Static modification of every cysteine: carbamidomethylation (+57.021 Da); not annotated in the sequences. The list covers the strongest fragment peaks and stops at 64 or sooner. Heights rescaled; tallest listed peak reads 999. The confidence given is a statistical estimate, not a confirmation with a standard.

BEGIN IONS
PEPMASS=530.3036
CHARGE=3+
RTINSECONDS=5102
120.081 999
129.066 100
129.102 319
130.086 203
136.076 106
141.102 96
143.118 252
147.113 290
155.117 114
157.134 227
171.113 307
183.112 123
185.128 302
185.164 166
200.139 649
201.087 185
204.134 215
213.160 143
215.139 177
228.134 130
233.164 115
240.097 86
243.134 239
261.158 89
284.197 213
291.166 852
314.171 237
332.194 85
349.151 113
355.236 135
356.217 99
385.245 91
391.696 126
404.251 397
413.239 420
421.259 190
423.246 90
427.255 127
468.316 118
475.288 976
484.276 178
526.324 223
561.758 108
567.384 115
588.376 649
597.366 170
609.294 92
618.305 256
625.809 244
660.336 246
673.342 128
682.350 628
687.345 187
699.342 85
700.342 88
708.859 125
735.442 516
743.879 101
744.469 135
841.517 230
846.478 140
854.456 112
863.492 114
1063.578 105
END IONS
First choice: VAIEIAEQFLAISGK
Assignment confidence: almost certain
Could also be: none found
Bonds covered: 13 of 14; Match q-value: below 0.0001; Protein match: D-3-phosphoglycerate dehydrogenase (100116297, A0A7M7G255); Location: 297-311
Ions assigned:
- imm F, 120.081
- y1-H2O, 129.102
- y1-NH3, 130.086
- a2, 143.118
- y1, 147.113
- internal AI-CO, 157.134
- b2, 171.113
- internal AI, 185.128
- internal AE, 201.087
- y2, 204.134
- internal IE-CO, 215.139
- internal FL-CO, 233.164
- internal IE, 243.134
- internal FL, 261.158
- b3, 284.197
- y3, 291.166
- internal AIE, 314.171
- internal FLA, 332.194
- internal IEI, 356.217
- a4, 385.245
- y4, 404.251
- b4, 413.239
- y8-H2O++, 423.246
- internal AIEI, 427.255
- y5, 475.288
- b5, 526.324
- y6, 588.376
- b6, 597.366
- y7, 735.442
- y8-NH3, 846.478
- b8, 854.456
- y8, 863.492
- y10, 1063.578

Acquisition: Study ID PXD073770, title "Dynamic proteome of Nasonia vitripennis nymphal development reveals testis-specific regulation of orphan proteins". Species of origin: Nasonia vitripennis. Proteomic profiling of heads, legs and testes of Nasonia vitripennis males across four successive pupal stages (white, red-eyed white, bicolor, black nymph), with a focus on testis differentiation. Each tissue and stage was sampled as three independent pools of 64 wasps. enzyme=trypsin. Instrument | Q Exactive HF.